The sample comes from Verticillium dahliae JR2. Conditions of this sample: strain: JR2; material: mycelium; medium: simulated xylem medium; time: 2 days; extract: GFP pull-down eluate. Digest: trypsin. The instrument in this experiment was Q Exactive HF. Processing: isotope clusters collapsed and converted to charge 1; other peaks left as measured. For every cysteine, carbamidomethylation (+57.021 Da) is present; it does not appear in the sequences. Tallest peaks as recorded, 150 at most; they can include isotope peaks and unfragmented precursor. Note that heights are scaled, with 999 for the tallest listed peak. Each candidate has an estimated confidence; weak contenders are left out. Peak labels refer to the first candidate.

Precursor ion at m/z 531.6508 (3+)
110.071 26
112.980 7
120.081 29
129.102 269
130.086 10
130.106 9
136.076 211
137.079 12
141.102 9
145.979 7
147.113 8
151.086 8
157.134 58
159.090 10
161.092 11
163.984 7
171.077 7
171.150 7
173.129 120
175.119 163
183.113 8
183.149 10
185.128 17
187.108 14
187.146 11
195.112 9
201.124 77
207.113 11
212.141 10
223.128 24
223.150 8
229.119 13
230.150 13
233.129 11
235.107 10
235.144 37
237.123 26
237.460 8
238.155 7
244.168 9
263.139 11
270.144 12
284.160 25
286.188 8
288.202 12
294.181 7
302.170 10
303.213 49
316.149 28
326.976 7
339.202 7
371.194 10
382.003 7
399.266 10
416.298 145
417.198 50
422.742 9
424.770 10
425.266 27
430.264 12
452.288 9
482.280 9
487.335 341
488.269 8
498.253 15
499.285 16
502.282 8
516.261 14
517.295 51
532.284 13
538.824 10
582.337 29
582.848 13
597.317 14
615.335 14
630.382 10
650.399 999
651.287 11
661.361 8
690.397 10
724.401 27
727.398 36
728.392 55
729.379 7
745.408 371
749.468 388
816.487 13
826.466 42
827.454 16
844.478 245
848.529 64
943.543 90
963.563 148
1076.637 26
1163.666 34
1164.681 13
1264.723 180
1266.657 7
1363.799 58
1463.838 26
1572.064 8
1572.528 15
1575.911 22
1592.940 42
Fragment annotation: 650.40: y5, 749.47: y6, 745.41: b7, 487.34: y4, 844.48: b8, 136.08: Y immonium, 1264.72: y11, 175.12: y1, 963.56: y8, 416.30: y3, 173.13: int(TV-CO), 943.54: b9, 201.12: int(TV), 848.53: y7, 1363.80: y12, 157.13: int(AL-CO), 728.39: b7-NH3, 517.30: b5, 417.20: int(TSLD), 303.21: y2, 1592.94: precursor, 826.47: b8-H2O, 235.14: int(VY-CO), 727.40: b7-H2O, 1163.67: y10, 582.34: y10 2+, 316.15: int(SLD), 724.40: y13-NH3 2+, 1076.64: y9, 284.16: int(TVT-H2O), 185.13: int(AL), 827.45: b8-NH3, 499.29: b5-H2O, 230.15: b2, 229.12: int(LD), 137.08: Y immonium iso1, 430.26: b4, 207.11: int(YA-CO), 263.14: int(VY), 424.77: y7 2+, 630.38: b6, 538.82: y9 2+, 235.11: int(YA), 399.27: y3-NH3, 212.14: b2-H2O, 302.17: int(TVT), 422.74: b8 2+, 482.28: y8 2+, 244.17: y4 2+, 286.19: y2-NH3, 183.11: int(TV-H2O)
Best candidate: KTVTSLDVVYALKR
Reliability: near certain
Modified residues: none | Elemental formula: C72H125N19O21 | Calculated mass: 1591.9297 Da | Intensity explained: 83% | Cleavages seen: 12 of 13 | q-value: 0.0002 | Source protein: Histone H4 (BJF96_g1698, A0A2J8CDB3) | Observed mass: 1591.931 Da | Order not shown by the fragments: K1-T2